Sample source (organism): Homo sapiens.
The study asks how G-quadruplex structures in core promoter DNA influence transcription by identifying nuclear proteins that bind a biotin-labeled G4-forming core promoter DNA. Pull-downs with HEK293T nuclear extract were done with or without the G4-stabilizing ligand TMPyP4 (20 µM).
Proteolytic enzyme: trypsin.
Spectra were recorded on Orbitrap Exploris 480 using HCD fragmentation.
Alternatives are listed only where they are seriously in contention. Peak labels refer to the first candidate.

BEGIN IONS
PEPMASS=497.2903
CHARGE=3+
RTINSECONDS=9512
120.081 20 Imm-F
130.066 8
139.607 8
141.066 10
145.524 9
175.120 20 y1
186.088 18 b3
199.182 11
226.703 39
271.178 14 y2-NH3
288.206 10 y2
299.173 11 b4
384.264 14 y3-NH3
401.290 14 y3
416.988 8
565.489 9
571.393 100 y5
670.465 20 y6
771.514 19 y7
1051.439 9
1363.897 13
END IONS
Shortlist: {"GGALLFC[+57.0215]TVGILLR": "firm, 99%"}
Modifications: carbamidomethylation on C7
Formula: C68H116N18O17S
Theoretical neutral mass: 1488.8487 Da
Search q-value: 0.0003
Organism: Homo sapiens
Order taken from the database: G1-A3, L5-C7, G10-I11